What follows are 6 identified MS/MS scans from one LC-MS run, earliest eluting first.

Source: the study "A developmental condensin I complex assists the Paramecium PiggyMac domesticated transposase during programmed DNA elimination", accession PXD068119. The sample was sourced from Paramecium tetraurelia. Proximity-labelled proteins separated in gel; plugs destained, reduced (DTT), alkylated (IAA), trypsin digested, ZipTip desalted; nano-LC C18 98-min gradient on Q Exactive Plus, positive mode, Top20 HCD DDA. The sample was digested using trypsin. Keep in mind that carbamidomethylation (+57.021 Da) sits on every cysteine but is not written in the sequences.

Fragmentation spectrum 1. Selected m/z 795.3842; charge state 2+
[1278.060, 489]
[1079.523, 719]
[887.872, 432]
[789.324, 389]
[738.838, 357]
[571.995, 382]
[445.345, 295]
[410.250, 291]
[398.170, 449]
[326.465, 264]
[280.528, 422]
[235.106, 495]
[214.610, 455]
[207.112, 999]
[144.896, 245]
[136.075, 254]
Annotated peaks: y9 1079.523; b2 235.106; b3 398.170; a2 207.112; immonium Y 136.075
Possible peptides:
#1 SFYIYGRPENESK (0.90)
Intensity explained: 42%
Backbone bonds with an ion: 3 of 12
Neutral mass: 1588.754 Da
Stretches of unproven order: S1-F2, Y5-K13

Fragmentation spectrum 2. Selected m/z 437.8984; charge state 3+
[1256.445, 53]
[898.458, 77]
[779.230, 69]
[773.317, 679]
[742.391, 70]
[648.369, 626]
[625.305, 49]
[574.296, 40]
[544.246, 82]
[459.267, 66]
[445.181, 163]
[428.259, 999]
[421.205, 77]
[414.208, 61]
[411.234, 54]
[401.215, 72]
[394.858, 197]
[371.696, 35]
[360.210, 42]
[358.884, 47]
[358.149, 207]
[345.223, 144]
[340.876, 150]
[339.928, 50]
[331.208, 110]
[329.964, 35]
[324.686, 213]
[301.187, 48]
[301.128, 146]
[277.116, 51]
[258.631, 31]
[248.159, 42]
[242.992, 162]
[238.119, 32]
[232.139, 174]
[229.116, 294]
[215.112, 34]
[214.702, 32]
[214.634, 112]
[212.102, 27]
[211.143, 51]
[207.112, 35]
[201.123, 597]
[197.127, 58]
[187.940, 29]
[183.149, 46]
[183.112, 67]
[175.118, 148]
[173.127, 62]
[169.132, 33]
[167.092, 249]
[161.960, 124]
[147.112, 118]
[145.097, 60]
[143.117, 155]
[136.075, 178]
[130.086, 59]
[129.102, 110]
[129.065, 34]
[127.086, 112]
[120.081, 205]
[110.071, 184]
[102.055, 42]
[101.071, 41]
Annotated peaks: y1 175.118; y2 232.139; y3 345.223; y4 459.267; y5 574.296; y7(2+) 401.215; y8 898.458; b3 414.208; b5 625.305; y2-17 215.112; immonium H 110.071; immonium Y 136.075
Possible peptides:
#1 IYHPNIDNLGR (0.90)
Intensity explained: 15%
Backbone bonds with an ion: 8 of 10
Neutral mass: 1310.673 Da
Stretches of unproven order: I1-H3

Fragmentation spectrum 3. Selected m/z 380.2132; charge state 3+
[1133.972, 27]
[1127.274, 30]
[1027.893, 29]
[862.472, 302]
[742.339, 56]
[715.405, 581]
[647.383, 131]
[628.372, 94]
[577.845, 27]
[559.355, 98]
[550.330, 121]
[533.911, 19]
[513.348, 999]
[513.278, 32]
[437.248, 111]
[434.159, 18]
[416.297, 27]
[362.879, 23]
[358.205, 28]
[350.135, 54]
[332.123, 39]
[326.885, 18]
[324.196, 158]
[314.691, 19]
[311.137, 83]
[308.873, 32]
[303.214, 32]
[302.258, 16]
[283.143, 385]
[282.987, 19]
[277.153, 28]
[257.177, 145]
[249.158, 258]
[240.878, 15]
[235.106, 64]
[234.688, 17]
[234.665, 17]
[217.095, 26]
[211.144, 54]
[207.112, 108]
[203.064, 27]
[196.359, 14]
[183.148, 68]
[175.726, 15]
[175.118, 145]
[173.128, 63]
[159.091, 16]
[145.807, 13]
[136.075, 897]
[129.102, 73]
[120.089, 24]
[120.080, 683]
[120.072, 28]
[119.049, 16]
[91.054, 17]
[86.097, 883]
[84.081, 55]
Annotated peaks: y1 175.118; y2 303.214; y3 416.297; y4 513.348; y4(2+) 257.177; y5 628.372; y5(2+) 314.691; y6 715.405; y6(2+) 358.205; y7 862.472; y8(2+) 513.278; b2 277.153; a2 249.158; PI-28 internal 183.148; SD internal 203.064; FS-28 internal 207.112; PI internal 211.144; FS-18 internal 217.095; FS internal 235.106; YF-28 internal 283.143; YF internal 311.137; FSD-18 internal 332.123; FSD internal 350.135; immonium K-17 84.081; immonium L/I 86.097; immonium F 120.080; immonium Y 136.075
Possible peptides:
#1 IYFSDPIKR (0.99)
Intensity explained: 83%
Backbone bonds with an ion: 8 of 8
Neutral mass: 1137.618 Da
Stretches of unproven order: none

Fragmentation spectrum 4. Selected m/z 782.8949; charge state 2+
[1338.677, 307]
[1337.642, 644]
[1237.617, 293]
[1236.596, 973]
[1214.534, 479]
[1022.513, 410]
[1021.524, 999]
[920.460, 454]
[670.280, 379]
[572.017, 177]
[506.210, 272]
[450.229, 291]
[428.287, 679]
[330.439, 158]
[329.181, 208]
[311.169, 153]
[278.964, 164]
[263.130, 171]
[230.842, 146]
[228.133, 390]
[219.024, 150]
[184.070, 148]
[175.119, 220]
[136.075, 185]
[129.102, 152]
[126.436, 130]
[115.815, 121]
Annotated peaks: y1 175.119; y4 450.229; y8 920.460; y9 1021.524; y11 1236.596; y12 1337.642; b2 228.133; b3 329.181; b3-18 311.169
Possible peptides:
#1 INTSQTDEILSTSR (0.90)
Intensity explained: 49%
Backbone bonds with an ion: 6 of 13
Neutral mass: 1563.775 Da
Stretches of unproven order: I1-N2, S4-Q5, D7-L10, S11-S13

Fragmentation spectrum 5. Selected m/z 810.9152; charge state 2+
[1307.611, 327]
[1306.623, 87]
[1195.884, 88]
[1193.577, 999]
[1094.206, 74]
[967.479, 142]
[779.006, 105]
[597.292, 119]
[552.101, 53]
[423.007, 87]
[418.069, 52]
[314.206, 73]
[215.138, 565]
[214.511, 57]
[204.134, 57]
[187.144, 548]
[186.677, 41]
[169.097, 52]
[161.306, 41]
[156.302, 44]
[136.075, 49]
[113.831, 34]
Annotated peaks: y2 204.134; y9 967.479; y11 1193.577; y11(2+) 597.292; y12 1307.611; b2 215.138; b3 314.206; a2 187.144; immonium Y 136.075
Possible peptides:
#1 TLVNPETNAYNLSGK (0.90)
Intensity explained: 78%
Backbone bonds with an ion: 5 of 14
Neutral mass: 1619.816 Da
Stretches of unproven order: T1-L2, P5-E6, T7-S13, G14-K15

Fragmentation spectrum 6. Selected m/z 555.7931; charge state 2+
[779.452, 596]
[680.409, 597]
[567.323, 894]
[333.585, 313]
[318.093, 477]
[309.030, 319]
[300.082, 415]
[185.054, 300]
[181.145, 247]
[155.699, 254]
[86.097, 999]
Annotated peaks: y5 567.323; y6 680.409; b3 318.093; b2-18 185.054; b3-18 300.082; immonium L/I 86.097
Possible peptides:
#1 DSDIIGILHQ (0.90)
Intensity explained: 68%
Backbone bonds with an ion: 3 of 9
Neutral mass: 1109.572 Da
Stretches of unproven order: D1-D3, G6-Q10